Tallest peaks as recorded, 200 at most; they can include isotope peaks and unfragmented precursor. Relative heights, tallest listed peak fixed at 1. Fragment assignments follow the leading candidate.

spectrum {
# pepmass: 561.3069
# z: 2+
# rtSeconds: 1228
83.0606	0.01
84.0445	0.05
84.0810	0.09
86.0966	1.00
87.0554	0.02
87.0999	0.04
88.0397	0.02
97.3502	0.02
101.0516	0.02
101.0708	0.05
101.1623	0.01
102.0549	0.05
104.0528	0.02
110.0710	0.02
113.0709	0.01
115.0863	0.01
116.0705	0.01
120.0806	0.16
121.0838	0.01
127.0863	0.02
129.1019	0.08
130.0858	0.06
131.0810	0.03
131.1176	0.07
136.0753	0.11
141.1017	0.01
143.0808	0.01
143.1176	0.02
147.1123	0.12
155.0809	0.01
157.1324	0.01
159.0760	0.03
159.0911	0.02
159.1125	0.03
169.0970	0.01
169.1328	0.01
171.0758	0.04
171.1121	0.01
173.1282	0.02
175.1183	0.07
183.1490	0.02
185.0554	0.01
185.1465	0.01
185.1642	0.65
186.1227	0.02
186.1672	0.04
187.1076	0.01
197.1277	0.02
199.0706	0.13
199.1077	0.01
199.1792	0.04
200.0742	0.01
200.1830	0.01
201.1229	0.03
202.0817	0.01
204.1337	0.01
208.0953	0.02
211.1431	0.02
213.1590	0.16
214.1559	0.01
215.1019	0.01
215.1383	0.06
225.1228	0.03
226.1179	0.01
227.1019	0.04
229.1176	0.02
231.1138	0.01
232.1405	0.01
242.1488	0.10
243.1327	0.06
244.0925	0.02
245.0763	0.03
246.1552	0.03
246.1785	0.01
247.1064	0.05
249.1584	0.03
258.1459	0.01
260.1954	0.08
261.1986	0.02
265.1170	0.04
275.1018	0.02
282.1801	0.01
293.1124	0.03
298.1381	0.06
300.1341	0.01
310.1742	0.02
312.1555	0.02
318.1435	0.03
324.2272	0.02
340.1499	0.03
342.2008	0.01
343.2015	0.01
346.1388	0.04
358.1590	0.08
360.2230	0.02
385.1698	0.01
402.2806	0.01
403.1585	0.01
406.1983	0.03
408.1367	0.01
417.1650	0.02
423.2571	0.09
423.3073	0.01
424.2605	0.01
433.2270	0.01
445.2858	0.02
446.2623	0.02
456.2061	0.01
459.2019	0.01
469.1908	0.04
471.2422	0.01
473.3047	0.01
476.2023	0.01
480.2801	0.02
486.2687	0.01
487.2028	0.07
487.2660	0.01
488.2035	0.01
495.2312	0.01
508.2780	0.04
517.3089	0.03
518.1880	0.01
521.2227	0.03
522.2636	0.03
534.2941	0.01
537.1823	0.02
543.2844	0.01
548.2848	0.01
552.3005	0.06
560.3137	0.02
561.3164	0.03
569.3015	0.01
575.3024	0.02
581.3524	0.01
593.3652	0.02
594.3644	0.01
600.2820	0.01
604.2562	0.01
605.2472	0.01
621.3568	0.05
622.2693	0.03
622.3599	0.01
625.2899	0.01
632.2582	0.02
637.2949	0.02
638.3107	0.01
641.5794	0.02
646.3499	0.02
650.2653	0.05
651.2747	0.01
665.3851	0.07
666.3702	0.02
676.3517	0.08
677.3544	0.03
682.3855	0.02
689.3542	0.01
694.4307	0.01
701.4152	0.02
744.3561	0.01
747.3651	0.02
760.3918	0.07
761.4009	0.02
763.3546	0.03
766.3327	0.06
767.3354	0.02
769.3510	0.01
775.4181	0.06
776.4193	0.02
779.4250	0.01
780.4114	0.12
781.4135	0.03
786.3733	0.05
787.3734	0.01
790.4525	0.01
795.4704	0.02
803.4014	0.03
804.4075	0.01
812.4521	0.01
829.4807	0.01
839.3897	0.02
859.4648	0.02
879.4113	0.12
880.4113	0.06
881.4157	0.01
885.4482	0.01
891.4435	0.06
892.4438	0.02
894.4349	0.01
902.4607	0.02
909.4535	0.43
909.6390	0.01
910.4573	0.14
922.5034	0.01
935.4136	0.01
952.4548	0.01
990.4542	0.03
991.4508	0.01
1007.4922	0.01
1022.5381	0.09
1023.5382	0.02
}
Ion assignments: y_1 +K (147.1123), y_2 +L (260.1954), y_3 +Y (423.2571), y_4 +E (552.3005), y_5 +I (665.3851), y_6 +D (780.4114), y_7 +E (909.4535), y_8 +I (1022.5381), b_2 +VI (213.1590), b_3 +E (342.2008), y_1-H2O (129.1019), y_1-NH3 (130.0858), y_4-H2O (534.2941), y_7-H2O (891.4435), a_2 (185.1642), DI-CO internal (201.1229), IE-CO internal (215.1383), IE-H2O internal (225.1228), DI internal (229.1176), IE internal (243.1327), ED internal (245.0763), EY-CO internal (265.1170), EY-H2O internal (275.1018), EY internal (293.1124), IED-H2O internal (340.1499), IED internal (358.1590), IEY internal (406.1983), IEDI internal (471.2422), EDIE internal (487.2028), DIEY internal (521.2227), E-H2O immonium (84.0445), K-NH3 immonium (84.0810), L/I immonium (86.0966), D immonium (88.0397), E immonium (102.0549), Y immonium (136.0753), L/I immonium 13C (87.0999), a_2 13C (186.1672), y_2 13C (261.1986), y_3 13C (424.2605), EDIE internal 13C (488.2035), y_6 13C (781.4135), y_7-H2O 13C (892.4438), y_7 13C (910.4573), y_8 13C (1023.5382)
Match: VIEDIEYLK (very strong)
PTMs: none | Calculated monoisotopic mass: 1120.6016 Da | Bonds covered: 8 of 8 | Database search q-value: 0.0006 | Measured neutral mass: 1120.599 Da

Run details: The sample originates from Canis lupus lupus. Conditions of this sample: material: periodontal ligament stem cells. Digest: trypsin. MS used: Q Exactive.